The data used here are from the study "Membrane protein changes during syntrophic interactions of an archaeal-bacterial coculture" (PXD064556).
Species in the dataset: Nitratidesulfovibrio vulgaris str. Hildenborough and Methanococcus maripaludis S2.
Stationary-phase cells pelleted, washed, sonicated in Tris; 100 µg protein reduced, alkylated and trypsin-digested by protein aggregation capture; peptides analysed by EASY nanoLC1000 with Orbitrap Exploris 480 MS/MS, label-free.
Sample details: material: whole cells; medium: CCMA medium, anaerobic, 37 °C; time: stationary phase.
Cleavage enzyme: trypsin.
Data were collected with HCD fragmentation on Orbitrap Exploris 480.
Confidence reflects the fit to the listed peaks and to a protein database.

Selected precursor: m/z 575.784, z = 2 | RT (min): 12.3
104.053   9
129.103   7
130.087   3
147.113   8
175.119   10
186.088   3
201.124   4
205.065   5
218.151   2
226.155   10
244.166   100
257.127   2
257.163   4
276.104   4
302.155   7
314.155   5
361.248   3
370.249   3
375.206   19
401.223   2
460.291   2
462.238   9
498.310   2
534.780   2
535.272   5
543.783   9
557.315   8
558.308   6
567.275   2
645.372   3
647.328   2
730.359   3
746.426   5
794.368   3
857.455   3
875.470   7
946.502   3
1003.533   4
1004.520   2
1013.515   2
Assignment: M[Oxidation]GAETFHTLK
Conf.: firm, 99%
Molecular formula: C50H79N13O16S
Calculated mass: 1149.5488 Da
Share of listed intensity explained: 26%
Backbone bonds with an ion: 8 of 9
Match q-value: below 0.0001
Source protein: Enolase (eno, Q72F92)
Protein positions: 181-190
Taxon: Nitratidesulfovibrio vulgaris
Residues the ladder does not order: T8-L9
Fragment annotation:
m/z 104.053: imm. M
m/z 129.103: y1-H2O
m/z 130.087: y1-NH3
m/z 147.113: y1
m/z 205.065: b2
m/z 276.104: b3
m/z 361.248: y3
m/z 498.310: y4
m/z 543.783: p-CH4SO 2+
m/z 567.275: p-NH3 2+
m/z 645.372: y5
m/z 746.426: y6
m/z 857.455: y7-H2O
m/z 875.470: y7
m/z 946.502: y8
m/z 1003.533: y9